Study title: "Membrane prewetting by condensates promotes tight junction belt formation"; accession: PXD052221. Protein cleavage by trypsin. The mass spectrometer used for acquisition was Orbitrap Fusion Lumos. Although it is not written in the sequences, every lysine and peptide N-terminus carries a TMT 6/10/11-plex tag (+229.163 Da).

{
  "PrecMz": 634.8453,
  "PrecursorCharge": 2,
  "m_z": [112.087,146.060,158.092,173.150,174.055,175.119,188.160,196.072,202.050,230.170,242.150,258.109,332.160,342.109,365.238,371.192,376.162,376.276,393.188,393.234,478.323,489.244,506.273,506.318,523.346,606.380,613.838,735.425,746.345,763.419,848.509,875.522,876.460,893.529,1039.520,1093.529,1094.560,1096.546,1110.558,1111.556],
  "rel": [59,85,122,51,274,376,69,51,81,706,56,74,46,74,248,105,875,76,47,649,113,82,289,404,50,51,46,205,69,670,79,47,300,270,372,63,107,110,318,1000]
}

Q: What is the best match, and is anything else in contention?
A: YIQELW[+31.9898]R (prob. 90%)

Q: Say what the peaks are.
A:
112.087	imm(R-NH3)
158.092	y_1-NH3
175.119	y_1
230.170	cleaved tag
242.150	internal IQ
258.109	internal QE
332.160	internal LW[+31.9898]
365.238	a_1
371.192	internal IQE
376.162	y_2-NH3
393.188	y_2
393.234	b_1
478.323	a_2
489.244	y_3-NH3
506.273	y_3
506.318	b_2
606.380	a_3
735.425	a_4
746.345	y_5-NH3
763.419	b_4
876.460	y_6

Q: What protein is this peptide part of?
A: Large ribosomal subunit protein eL15 (RPL15, E2QXF3), residues 6 to 12.

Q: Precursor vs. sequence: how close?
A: We calculate m/z 634.8455, so the error is -0.3 ppm.

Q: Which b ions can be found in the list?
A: b1, b2 and b4.